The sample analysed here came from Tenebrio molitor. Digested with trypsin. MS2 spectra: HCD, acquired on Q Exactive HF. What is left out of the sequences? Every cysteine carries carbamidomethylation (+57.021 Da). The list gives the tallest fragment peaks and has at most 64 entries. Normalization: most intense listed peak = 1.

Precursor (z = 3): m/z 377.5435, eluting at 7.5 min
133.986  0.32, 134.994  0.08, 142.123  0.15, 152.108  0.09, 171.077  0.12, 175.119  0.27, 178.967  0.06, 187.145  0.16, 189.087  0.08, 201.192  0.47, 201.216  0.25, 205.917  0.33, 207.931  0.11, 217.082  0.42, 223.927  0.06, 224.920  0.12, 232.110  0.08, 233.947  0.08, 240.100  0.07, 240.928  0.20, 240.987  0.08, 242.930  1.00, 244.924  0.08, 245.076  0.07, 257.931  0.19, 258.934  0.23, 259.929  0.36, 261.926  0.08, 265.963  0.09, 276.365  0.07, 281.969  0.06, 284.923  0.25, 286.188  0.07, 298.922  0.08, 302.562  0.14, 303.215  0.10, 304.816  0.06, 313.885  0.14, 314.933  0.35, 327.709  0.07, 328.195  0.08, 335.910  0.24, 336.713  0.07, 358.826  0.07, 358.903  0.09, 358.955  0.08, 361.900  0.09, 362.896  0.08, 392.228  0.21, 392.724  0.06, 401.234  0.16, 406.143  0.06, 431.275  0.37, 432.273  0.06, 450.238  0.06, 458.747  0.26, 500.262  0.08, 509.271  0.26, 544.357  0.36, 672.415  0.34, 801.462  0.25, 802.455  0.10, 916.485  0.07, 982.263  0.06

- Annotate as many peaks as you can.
  175.119 = y1, 303.215 = y2, 152.108 = y2++, 431.275 = y3, 544.357 = y4, 672.415 = y5, 336.713 = y5++, 801.462 = y6, 401.234 = y6++, 916.485 = y7, 458.747 = y7++, 509.271 = y8++, 286.188 = y2-NH3, 328.195 = y5-NH3++, 392.228 = y6-H2O++, 392.724 = y6-NH3++, 450.238 = y7-NH3++, 500.262 = y8-H2O++, 187.145 = a2

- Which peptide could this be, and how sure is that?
  #1 LTDEQIQKR, 0.99

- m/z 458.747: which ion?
  The ion y7++ gives the peak at m/z 458.747; it corresponds to the last 7 residues (DEQIQKR), charge 2+.